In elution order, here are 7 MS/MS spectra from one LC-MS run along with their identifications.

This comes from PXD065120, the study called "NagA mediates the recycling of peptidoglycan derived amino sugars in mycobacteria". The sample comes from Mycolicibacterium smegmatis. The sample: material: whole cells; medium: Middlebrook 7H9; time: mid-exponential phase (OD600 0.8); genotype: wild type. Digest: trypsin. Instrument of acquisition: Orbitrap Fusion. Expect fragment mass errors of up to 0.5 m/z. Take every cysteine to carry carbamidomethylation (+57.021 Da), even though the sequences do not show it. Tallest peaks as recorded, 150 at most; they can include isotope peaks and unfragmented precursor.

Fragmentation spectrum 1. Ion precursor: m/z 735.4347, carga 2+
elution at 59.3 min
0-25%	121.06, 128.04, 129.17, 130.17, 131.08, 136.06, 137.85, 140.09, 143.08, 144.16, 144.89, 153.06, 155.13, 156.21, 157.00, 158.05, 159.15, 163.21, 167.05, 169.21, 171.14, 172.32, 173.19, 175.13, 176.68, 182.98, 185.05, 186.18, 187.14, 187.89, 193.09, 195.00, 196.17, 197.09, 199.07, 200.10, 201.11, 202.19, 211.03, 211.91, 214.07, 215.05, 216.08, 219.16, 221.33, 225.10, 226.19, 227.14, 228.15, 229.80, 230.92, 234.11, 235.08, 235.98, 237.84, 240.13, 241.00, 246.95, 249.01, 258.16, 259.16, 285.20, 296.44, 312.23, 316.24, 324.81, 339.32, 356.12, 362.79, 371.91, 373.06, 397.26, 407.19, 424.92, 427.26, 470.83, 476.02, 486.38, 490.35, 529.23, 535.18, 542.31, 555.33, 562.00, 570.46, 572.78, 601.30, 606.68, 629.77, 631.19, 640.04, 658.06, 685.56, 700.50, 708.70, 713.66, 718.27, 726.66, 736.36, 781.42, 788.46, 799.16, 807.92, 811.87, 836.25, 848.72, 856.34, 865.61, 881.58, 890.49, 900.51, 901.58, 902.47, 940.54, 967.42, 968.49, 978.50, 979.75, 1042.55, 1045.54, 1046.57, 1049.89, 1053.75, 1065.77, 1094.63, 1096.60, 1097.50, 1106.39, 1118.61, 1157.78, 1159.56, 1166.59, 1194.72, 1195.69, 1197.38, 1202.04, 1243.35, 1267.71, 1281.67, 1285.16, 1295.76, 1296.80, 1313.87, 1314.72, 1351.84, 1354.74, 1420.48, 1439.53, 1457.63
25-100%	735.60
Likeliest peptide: GVTVGRPMGLLLTR - 0.99
Calculated monoisotopic mass: 1468.8548 Da
Intensity explained: 14%
Backbone bonds with an ion: 6 of 13
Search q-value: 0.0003
From protein: Bifunctional protein FolD (folD, A0QSY5)
Peak assignments: a2 129.17, b2-NH3 140.09, b2 157.00, y1 175.13, b3-H2O 240.13, b3 258.16, b4-H2O 339.32, a6 542.31, b6 570.46, p-H2O^2+ 726.66, b8-NH3 781.42, y8 900.51, y8 13C 901.58, b10 968.49, b12 1194.72, b13 1295.76, b13 13C 1296.80, y12 1313.87, y12 13C 1314.72

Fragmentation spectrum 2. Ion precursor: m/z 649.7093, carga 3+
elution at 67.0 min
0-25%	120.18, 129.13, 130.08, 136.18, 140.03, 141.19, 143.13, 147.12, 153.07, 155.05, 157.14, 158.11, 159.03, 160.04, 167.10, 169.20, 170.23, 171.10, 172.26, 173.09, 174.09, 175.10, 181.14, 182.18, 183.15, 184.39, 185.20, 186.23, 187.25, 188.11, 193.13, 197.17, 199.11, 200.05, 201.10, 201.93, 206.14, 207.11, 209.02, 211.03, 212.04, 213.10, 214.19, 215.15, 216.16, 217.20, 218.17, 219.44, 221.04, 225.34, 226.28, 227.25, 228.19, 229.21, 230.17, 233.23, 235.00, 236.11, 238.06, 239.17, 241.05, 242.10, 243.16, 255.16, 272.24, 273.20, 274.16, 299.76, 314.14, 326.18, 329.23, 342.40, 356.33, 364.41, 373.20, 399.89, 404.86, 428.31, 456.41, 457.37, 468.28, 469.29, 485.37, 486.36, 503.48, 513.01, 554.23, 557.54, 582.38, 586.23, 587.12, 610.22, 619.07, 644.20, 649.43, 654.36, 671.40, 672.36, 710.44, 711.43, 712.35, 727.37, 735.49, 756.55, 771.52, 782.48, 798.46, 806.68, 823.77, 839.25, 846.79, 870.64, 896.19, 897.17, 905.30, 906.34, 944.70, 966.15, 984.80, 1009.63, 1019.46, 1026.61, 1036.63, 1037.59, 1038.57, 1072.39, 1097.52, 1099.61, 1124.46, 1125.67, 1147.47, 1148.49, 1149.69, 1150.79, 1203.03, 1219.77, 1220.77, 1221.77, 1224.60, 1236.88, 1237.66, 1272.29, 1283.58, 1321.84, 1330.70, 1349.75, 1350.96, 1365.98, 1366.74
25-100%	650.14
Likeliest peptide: RVVNLEPIDLAELGRPR - 0.99
Calculated monoisotopic mass: 1946.1061 Da
Intensity explained: 31%
Backbone bonds with an ion: 15 of 16
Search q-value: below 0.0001
From protein: Cobaltochelatase, CobN subunit (cobN, A0QZ17)
Peak assignments: a1 129.13, y1-H2O 157.14, y1 175.10, a2 228.19, b2-NH3 239.17, y4^2+ 243.16, y2-NH3 255.16, y2 272.24, y5^2+ 299.76, b6^2+ 356.33, y6^2+ 364.41, y7^2+ 399.89, b7^2+ 404.86, y3 428.31, y8^2+ 456.41, y4-NH3 468.28, b4 469.29, y4 485.37, b5 582.38, y11^2+ 619.07, y6-NH3 710.44, b6 711.43, b6 13C 712.35, y6 727.37, y7 798.46, y15^2+ 846.79, y16^2+ 896.19, y9 1026.61, b9 1036.63, b9 13C 1037.59, b10 1149.69, b10 13C 1150.79, b11 1220.77, b11 13C 1221.77, b12 1349.75

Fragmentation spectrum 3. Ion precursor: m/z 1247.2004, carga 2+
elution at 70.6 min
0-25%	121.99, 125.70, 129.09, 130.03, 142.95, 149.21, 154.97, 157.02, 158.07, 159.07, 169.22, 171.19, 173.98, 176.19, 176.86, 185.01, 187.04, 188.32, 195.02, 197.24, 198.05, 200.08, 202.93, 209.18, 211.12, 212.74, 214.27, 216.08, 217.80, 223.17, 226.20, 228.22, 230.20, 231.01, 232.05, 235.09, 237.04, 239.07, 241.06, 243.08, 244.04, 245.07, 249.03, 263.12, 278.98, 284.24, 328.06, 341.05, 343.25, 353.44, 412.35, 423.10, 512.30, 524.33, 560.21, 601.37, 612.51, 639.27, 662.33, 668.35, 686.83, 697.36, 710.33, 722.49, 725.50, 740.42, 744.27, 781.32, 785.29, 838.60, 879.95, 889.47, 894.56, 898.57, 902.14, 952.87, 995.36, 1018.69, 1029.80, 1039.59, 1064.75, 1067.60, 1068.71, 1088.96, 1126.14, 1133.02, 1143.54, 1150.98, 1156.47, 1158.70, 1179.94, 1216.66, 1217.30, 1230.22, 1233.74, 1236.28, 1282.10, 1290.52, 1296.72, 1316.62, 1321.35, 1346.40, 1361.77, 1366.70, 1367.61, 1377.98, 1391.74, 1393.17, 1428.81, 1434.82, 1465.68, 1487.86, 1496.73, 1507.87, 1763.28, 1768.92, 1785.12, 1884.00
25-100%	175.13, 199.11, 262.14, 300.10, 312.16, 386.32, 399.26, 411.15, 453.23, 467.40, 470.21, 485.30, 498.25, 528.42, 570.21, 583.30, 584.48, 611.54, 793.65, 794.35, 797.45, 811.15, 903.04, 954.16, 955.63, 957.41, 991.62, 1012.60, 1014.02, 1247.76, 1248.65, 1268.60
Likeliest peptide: GELVVIVAGAPPGTVGSTNLIHVHR - 0.98
Calculated monoisotopic mass: 2492.3863 Da
Intensity explained: 18%
Backbone bonds with an ion: 12 of 24
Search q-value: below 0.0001
From protein: Pyruvate kinase (pyk, I7GAS3)
Peak assignments: y1-H2O 157.02, a2 159.07, y1 175.13, b2 187.04, b3 300.10, y2 312.16, b4 399.26, y3 411.15, b5 498.25, a6 583.30, b6 611.54, b7 710.33, b8 781.32, b9 838.60, a14 1233.74, y14 1487.86

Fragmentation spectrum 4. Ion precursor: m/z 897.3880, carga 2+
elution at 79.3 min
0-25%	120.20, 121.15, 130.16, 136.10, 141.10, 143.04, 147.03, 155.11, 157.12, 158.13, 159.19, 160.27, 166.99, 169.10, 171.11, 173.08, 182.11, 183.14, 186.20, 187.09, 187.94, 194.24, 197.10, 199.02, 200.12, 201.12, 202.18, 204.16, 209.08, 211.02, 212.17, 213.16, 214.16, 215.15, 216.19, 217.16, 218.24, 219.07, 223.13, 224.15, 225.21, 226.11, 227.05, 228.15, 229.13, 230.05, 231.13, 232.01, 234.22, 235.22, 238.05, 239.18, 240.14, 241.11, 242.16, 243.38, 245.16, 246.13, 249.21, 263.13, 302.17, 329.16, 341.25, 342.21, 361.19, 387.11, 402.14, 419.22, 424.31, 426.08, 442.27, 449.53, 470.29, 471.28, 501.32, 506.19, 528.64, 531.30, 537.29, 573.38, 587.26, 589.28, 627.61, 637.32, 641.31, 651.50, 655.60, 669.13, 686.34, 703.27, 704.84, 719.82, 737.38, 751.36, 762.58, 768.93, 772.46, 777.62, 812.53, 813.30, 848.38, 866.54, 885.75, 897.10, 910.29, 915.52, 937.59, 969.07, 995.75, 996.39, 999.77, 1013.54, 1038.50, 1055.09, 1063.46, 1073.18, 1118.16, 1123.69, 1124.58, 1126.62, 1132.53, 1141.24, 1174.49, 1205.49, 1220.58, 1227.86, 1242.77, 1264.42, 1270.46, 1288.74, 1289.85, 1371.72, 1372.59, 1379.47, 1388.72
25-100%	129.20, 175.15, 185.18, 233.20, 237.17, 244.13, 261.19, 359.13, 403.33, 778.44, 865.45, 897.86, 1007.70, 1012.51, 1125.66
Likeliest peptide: NEDM(+15.99)YLFSPYDVER - 0.99
Calculated monoisotopic mass: 1792.7614 Da
Intensity explained: 29%
Backbone bonds with an ion: 9 of 13
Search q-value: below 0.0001
From protein: Ribonucleoside-diphosphate reductase subunit alpha 1 (nrdE1, P0CG99)
Peak assignments: immonium F 120.20, immonium Y 136.10, y1-H2O 157.12, y1 175.15, b2-H2O 226.11, b2-NH3 227.05, b2 244.13, b3 359.13, y3 403.33, b4 506.19, a5 641.31, b5 669.13, y6 778.44, y7-NH3 848.38, y7 865.45, y7 13C 866.54, y8 1012.51, y8 13C 1013.54, y9 1125.66, y9 13C 1126.62, y10 1288.74, y10 13C 1289.85

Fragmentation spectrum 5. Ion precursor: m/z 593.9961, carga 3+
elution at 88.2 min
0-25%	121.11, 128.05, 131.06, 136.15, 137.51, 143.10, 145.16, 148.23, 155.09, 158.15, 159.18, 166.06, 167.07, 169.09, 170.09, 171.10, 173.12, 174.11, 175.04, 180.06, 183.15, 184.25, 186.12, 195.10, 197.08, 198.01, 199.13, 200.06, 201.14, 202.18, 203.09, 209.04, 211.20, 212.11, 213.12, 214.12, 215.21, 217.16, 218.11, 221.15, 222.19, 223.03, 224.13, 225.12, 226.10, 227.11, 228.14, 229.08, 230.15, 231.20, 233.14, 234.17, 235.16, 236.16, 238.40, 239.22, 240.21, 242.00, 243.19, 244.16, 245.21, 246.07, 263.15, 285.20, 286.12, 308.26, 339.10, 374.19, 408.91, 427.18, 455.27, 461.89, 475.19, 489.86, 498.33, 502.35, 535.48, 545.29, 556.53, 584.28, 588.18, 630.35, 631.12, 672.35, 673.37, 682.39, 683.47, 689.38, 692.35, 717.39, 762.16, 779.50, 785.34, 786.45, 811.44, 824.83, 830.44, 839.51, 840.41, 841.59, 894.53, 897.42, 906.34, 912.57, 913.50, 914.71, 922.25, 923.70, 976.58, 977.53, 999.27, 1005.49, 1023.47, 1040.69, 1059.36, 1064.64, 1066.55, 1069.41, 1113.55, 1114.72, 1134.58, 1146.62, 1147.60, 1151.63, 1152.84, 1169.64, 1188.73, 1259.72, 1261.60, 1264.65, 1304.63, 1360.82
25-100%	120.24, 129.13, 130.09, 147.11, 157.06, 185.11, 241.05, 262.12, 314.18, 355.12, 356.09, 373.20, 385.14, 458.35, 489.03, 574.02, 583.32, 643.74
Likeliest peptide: AIEALLEQTEVPLPEK - 0.98
Calculated monoisotopic mass: 1778.9666 Da
Intensity explained: 30%
Backbone bonds with an ion: 12 of 15
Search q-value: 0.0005
From protein: Trigger factor (tig, A0R199)
Peak assignments: y1-H2O 129.13, y1 147.11, a2 157.06, b2-H2O 167.07, b2 185.11, b3 314.18, y3 373.20, y3 13C 374.19, b4 385.14, b5 498.33, y5 583.32, y5 13C 584.28, p-H2O^3+ 588.18, y6 682.39, y7 811.44, y8-H2O 894.53, y8 912.57, y9 1040.69, y10-H2O 1151.63, y10 1169.64, y11-H2O 1264.65

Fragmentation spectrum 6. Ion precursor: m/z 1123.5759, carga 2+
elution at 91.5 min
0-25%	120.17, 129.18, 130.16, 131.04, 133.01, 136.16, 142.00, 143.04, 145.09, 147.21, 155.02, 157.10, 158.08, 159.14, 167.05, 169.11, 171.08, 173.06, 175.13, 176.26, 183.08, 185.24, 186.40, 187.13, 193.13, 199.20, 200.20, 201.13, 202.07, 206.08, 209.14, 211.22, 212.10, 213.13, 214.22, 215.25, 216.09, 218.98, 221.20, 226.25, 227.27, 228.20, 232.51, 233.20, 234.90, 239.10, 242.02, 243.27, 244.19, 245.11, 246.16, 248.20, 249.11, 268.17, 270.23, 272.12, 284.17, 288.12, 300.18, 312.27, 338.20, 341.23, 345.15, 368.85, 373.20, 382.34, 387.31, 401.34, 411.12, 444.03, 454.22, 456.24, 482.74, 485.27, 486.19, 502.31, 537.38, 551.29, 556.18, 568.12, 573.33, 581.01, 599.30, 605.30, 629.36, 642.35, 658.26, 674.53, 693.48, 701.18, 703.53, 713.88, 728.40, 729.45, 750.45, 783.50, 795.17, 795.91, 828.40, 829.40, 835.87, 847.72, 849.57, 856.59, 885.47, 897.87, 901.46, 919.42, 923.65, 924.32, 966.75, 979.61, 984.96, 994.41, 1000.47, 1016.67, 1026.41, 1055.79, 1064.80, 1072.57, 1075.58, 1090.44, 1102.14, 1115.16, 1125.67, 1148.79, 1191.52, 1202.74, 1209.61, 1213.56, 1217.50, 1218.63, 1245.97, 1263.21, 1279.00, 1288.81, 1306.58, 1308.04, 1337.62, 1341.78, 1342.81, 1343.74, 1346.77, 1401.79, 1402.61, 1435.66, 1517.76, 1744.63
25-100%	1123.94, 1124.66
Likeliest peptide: TAVEAADAVIAVSSGMRDDVLR - 0.99
Calculated monoisotopic mass: 2245.1372 Da
Intensity explained: 17%
Backbone bonds with an ion: 10 of 21
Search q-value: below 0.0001
From protein: Alpha-maltose-1-phosphate synthase (glgM, A0R2E2)
Peak assignments: a2 145.09, b2-H2O 155.02, y1-H2O 157.10, b2 173.06, y1 175.13, a3 244.19, y2-H2O 270.23, b3 272.12, y2 288.12, a4 373.20, y3 387.31, b4 401.34, b5-H2O 454.22, y4-NH3 485.27, y4 502.31, y5-H2O 599.30, b7 658.26, b8 729.45, y15^2+ 795.17, b9 828.40, y18^2+ 923.65, y11-NH3 1217.50, y14 1517.76

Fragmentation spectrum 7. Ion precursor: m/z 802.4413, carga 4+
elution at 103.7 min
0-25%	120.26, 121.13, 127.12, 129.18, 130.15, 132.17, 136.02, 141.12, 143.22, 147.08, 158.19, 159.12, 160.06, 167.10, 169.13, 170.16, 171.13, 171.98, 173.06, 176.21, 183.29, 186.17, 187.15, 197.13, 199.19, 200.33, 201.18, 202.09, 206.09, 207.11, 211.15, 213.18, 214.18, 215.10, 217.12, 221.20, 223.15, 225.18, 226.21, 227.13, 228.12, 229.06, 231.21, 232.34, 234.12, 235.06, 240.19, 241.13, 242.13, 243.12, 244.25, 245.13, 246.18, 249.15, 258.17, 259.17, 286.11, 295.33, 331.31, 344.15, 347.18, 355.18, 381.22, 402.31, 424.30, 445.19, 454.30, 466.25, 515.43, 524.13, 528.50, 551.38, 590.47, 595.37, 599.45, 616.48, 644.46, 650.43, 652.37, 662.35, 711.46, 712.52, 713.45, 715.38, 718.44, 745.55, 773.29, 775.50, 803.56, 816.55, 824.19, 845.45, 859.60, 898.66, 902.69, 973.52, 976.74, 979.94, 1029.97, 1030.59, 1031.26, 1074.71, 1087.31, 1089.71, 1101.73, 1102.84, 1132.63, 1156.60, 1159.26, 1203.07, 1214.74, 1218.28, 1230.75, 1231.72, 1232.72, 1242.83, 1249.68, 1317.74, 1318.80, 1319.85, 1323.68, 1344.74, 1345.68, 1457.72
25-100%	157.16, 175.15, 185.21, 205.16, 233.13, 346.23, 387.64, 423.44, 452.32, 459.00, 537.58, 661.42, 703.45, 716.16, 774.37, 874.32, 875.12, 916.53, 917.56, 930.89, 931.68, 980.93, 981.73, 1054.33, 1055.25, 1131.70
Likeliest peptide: HPGNIAALAAIAPPSVAVVLNVGTAHLGEFGSR - 0.99
Calculated monoisotopic mass: 3205.7360 Da
Intensity explained: 30%
Backbone bonds with an ion: 18 of 32
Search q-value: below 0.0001
From protein: UDP-N-acetylmuramoyl-tripeptide--D-alanyl-D-alanine ligase (murF, I7FPE5)
Peak assignments: immonium F 120.26, y1-H2O 157.16, y1 175.15, b2-H2O 217.12, b2 235.06, b7^2+ 331.31, b9^2+ 423.44, b10^2+ 459.00, y4 466.25, b11^2+ 515.43, b6 590.47, y5 595.37, b13^2+ 599.45, y6 652.37, b7 661.42, b7 13C 662.35, y21^3+ 703.45, b8 774.37, b8 13C 775.50, b9 845.45, b10 916.53, b10 13C 917.56, y9 973.52, y21^2+ 1054.33, y10 1074.71, y22^2+ 1089.71, y11 1131.70, y11 13C 1132.63, y12 1230.75, y13 or y28^2+ 1344.74, y14 1457.72